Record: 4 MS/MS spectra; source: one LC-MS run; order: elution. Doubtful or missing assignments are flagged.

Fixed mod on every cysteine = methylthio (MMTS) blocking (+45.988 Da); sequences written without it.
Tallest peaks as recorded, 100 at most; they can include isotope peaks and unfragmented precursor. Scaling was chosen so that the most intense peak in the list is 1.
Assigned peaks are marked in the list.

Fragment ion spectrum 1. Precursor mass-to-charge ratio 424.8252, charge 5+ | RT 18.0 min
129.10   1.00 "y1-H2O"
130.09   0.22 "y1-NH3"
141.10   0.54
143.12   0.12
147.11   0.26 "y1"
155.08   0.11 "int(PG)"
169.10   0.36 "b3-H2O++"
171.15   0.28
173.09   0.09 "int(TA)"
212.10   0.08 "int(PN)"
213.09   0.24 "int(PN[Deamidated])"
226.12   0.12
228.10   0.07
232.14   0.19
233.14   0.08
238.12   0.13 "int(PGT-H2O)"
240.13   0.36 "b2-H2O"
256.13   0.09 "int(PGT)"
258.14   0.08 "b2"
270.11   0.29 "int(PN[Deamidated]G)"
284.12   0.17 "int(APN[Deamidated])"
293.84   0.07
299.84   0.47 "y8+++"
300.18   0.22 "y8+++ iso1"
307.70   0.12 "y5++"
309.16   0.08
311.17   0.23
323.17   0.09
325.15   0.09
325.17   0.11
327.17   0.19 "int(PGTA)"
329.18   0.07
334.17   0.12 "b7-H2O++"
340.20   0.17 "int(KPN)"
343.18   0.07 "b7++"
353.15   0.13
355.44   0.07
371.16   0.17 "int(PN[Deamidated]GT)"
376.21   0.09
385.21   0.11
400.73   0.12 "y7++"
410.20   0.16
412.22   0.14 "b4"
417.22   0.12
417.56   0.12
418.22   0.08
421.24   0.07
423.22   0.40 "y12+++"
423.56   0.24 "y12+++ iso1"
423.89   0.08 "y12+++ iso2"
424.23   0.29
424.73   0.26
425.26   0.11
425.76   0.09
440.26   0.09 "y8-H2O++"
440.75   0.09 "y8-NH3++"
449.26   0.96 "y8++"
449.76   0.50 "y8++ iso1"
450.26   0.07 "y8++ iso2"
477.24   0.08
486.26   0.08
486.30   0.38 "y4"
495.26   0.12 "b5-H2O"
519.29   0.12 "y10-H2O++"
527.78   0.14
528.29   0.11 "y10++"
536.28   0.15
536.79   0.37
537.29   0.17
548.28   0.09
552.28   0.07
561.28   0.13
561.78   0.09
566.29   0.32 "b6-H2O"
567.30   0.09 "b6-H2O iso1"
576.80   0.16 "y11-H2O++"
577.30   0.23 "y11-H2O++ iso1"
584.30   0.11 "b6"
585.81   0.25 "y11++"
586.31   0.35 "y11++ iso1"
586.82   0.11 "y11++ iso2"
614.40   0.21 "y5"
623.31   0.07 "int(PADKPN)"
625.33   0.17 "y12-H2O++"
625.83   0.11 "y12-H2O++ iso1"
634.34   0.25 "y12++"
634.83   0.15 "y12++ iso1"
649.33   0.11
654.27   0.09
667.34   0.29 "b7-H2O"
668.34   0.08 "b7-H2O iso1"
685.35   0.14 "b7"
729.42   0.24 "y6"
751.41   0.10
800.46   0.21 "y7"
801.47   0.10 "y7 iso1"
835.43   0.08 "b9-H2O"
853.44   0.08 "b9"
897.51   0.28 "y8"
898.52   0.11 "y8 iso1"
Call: EKPGTATPAPN[Deamidated]GTPADKPNKK
Match probability: 90%
Lower-ranked matches: none
Calculated monoisotopic mass: 2119.0909 Da | Bond coverage: 13 of 20 | Order not shown by the fragments: E1-K2, P3-G4, T5-A6, P8-A9, G12-T13, P18-K20

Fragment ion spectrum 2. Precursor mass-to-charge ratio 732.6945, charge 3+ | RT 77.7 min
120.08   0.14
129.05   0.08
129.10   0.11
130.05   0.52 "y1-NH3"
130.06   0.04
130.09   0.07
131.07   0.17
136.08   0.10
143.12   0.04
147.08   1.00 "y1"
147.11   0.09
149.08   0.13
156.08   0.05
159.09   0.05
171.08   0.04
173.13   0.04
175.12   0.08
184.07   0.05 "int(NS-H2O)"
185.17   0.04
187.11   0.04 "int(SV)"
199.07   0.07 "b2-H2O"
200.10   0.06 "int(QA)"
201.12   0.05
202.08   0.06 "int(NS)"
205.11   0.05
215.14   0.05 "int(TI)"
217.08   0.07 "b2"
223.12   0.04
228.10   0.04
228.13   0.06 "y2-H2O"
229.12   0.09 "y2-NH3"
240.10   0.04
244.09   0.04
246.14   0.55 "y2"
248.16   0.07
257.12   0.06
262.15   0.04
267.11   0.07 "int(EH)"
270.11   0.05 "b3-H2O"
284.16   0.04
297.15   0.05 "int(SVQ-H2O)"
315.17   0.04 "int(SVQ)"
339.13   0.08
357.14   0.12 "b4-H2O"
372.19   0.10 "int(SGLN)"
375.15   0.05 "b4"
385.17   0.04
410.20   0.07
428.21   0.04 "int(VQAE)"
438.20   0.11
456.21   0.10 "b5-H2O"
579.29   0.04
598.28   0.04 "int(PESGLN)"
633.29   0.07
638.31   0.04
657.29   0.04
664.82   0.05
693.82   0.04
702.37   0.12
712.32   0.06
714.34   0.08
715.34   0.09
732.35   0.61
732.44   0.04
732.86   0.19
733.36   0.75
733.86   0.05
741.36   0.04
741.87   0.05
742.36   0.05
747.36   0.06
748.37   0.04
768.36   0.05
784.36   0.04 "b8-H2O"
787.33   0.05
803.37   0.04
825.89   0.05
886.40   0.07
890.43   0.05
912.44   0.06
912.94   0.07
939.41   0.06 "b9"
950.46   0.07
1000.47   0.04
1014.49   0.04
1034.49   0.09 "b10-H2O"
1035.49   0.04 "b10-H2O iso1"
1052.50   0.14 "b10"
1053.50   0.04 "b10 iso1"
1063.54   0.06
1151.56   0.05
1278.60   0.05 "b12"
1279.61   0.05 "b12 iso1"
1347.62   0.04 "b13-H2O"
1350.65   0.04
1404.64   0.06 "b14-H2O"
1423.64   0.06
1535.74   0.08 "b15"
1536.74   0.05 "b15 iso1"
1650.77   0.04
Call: ESASVQAEHLPESGLNSTIVQ
Match probability: 99%
Lower-ranked matches: none
Calculated monoisotopic mass: 2195.0706 Da | Bond coverage: 8 of 20 | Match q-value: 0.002 | Order not shown by the fragments: E1-S2, A3-S4, V5-H9, P11-E12, S13-L15, N16-I19

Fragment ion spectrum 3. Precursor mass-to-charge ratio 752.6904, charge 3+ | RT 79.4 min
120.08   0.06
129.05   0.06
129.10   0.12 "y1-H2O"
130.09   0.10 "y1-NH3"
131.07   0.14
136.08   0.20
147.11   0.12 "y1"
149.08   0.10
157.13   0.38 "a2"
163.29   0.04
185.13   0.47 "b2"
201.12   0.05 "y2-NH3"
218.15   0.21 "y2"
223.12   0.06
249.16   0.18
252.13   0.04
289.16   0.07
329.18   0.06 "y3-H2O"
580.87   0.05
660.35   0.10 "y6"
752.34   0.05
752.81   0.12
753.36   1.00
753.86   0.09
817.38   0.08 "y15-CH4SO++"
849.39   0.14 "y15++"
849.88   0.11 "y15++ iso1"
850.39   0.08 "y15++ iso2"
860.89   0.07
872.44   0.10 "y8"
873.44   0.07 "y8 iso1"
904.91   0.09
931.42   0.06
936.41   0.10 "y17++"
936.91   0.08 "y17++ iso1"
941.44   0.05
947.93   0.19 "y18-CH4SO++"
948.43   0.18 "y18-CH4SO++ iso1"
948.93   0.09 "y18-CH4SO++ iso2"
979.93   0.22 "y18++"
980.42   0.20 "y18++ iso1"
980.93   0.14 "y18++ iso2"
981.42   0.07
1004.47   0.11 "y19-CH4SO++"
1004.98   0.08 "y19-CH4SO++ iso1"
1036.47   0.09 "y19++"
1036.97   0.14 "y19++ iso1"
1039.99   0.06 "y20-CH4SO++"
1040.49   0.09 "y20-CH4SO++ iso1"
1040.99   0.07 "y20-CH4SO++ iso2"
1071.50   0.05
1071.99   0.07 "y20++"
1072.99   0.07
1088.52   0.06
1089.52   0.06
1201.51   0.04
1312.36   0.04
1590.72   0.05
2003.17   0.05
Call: IAISSSPIESEM[Oxidation]TPDEALEAK and a sodium ion in place of a proton (+21.982 Da), position not fixed by the fragments
Match probability: 40%
Lower-ranked matches: none

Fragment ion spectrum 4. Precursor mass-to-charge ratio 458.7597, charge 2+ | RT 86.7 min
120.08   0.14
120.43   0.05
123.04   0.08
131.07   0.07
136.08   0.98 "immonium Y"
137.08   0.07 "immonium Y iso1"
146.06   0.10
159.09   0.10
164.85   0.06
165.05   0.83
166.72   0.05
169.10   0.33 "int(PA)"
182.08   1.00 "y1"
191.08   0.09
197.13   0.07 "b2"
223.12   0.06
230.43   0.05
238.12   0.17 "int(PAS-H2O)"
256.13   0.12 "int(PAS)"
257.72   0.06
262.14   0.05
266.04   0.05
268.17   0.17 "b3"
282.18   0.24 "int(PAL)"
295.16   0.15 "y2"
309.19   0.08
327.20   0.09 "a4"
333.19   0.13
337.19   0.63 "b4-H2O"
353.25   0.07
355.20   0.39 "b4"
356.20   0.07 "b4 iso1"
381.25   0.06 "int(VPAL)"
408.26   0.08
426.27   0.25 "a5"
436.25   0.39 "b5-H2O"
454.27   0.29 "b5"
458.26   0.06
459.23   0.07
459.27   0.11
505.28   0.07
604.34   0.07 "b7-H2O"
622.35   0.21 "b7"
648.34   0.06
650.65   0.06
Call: VPASVPALY
Match probability: 98%
Lower-ranked matches: none
Calculated monoisotopic mass: 915.5066 Da | Bond coverage: 6 of 8 | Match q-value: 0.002 | Order not shown by the fragments: V1-P2, P6-A7

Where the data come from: The biological source of the sample is Marchantia polymorpha. Proteins were digested with trypsin. Spectra from Orbitrap Exploris 480, fragmentation method HCD.